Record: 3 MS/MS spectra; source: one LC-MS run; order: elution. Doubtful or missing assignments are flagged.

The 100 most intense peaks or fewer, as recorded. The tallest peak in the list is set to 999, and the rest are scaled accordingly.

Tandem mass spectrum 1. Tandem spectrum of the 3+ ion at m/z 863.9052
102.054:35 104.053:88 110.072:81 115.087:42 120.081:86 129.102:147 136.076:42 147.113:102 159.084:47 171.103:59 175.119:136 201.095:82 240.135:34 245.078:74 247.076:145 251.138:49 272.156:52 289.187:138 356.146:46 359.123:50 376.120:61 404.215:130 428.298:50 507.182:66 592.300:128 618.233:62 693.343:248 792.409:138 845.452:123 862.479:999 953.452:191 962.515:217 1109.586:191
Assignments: -
Candidate: no reliable match
Neutral mass: 2588.694 Da

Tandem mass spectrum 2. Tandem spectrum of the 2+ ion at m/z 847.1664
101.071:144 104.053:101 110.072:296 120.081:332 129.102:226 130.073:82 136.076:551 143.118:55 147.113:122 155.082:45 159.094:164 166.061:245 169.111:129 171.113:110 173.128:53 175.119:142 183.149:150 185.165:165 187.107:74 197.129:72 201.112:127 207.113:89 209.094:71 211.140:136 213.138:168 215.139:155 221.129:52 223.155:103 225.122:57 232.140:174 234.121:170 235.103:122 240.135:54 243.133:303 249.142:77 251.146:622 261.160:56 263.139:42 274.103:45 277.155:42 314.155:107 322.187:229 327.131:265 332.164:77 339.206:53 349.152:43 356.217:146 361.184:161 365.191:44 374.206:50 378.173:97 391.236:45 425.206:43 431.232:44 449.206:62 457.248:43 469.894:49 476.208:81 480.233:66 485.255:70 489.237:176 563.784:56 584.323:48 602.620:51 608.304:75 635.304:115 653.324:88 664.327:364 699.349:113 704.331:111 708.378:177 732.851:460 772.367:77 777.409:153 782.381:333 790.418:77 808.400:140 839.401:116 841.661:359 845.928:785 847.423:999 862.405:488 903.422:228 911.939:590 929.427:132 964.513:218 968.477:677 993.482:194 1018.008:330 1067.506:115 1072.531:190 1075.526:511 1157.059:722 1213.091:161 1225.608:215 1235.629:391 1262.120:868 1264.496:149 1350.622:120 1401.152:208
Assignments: -
Candidate: unassigned
Neutral mass: 1692.318 Da

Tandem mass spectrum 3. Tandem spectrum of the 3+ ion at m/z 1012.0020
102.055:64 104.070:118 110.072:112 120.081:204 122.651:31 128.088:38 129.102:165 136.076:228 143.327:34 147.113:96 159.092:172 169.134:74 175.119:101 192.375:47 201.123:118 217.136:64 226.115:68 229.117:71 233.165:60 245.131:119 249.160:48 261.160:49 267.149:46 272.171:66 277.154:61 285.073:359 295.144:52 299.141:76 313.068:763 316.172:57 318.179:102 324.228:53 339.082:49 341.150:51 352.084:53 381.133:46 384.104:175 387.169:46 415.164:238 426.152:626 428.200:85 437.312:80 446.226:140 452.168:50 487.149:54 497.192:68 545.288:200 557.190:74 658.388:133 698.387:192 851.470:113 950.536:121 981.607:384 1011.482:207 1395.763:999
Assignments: -
Candidate: no reliable match
Neutral mass: 3032.984 Da

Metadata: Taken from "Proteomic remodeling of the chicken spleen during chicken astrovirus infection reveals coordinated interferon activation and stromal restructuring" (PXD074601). This one is from Gallus gallus. The study asks how chicken astrovirus infection, linked to white chick syndrome, changes the spleen proteome. Twenty-one-day-old specific-pathogen-free White Leghorn chickens were orally infected with the virus or given PBS, and spleens taken 4 days later were compared by label-free quantitative proteomics and integrated with earlier RNA-seq data. Conditions of this sample: strain: specific-pathogen-free White Leghorn; material: spleen; time: 4 days post-infection. The digest was prepared with trypsin. The experiment used Q Exactive as its mass spectrometer.